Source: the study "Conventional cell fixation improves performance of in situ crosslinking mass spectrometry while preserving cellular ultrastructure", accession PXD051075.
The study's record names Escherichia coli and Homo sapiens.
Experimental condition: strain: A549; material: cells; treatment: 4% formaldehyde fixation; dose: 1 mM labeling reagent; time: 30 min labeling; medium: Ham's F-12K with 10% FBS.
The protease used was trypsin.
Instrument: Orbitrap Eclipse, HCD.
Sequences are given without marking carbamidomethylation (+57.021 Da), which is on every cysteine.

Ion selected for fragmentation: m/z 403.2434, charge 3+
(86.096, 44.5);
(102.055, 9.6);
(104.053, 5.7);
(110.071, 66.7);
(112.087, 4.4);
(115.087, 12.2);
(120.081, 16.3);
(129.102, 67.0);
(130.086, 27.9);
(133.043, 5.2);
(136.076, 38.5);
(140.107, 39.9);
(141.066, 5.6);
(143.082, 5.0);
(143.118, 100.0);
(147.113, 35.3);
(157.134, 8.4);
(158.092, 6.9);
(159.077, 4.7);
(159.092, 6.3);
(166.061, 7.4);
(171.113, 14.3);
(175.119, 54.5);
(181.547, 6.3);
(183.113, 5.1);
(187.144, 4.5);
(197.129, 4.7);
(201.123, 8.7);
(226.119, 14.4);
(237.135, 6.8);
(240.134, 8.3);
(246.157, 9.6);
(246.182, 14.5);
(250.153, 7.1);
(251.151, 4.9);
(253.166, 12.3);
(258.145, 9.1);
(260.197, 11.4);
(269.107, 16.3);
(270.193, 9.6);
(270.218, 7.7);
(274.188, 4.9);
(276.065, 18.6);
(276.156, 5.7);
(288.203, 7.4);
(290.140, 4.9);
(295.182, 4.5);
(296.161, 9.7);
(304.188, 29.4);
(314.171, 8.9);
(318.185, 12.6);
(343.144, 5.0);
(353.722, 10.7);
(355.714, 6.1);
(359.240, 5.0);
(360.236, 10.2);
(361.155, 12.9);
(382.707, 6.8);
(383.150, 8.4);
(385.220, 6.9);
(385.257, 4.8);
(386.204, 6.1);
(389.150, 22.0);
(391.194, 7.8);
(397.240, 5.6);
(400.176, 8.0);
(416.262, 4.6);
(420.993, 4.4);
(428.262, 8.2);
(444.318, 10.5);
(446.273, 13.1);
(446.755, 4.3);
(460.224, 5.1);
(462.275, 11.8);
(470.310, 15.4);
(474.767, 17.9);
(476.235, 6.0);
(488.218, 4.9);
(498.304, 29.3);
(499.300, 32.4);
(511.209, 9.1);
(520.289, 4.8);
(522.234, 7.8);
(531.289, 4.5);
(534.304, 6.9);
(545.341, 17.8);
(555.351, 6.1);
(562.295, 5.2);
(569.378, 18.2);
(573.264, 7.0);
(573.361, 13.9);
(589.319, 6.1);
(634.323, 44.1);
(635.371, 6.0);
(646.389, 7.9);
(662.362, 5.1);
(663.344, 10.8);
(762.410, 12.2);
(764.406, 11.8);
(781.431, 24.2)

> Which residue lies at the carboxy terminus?
Residue: lysine (K).

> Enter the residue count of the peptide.
9 amino acid residues.

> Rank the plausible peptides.
LRVEHEK(+56.03)LK [90%]

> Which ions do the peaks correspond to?
y1 = 147.113 | y2 = 260.197 | y3 = 444.318 | y4 = 573.361 | y5 2+ = 355.714 | b2 = 270.193 | b4 = 498.304 | b5 2+ = 318.185 | b6 = 764.406 | b6 2+ = 382.707 | b7 2+ = 474.767 | y1-H2O = 129.102 | y1-NH3 = 130.086 | y4-H2O = 555.351 | b2-NH3 = 253.166 | a4 = 470.310 | parent-H2O 3+ = 397.240 | int. RVE = 385.220 | imm(L/I) = 86.096 | imm(E) = 102.055 | imm(H) = 110.071 | imm(R-NH3) = 112.087

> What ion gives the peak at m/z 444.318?
The m/z 444.318 peak is y3, meaning the last 3 residues (KLK), charge 1+.

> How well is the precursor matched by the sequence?
The error is -0.1 ppm, given a calculated m/z of 403.2434.